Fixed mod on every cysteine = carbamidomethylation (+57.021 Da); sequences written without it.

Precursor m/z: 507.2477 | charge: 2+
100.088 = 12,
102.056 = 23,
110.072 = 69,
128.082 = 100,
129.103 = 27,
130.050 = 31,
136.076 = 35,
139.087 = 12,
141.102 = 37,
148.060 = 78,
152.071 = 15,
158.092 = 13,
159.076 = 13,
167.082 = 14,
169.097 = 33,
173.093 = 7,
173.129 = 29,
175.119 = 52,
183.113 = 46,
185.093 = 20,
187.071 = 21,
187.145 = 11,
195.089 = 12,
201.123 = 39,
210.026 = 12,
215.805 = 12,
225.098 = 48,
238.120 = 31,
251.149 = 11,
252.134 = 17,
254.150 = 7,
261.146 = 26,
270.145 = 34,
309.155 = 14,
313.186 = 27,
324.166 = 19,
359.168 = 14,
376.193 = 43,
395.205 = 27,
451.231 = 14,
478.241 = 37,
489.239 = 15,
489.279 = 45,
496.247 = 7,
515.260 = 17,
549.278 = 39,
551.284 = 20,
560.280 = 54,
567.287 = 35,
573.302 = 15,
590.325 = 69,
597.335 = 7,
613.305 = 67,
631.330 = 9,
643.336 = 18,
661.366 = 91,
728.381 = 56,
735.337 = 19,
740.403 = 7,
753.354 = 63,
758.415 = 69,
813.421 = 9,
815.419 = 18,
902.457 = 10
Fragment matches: 148.06 y1 +E, 261.15 y2 +L, 225.10 b2 +HS, 324.17 b3 +V, 395.21 b4 +A, 496.25 b5 +T, 567.29 b6 +A, 753.35 b8 +AD, 130.05 y1-H2O, 478.24 b5-H2O, 549.28 b6-H2O, 735.34 b8-H2O, 102.06 immonium E, 110.07 immonium H
Best candidate: HSVATAADLE (prob. 0.99)
Calculated monoisotopic mass: 1012.4825 Da | Precursor error: -1.7 ppm | Explained intensity: 27% | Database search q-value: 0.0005 | Precursor neutral mass: 1012.481 Da | Cleavage: one end was not made by the enzyme | Residues whose order the peaks leave open: H1-S2, A7-D8

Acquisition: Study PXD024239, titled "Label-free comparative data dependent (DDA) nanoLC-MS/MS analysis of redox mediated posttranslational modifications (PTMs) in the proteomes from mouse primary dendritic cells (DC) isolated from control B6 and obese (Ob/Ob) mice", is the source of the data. The sample comes from Mus musculus. Protein digestion was performed with trypsin. Acquired on Q Exactive HF.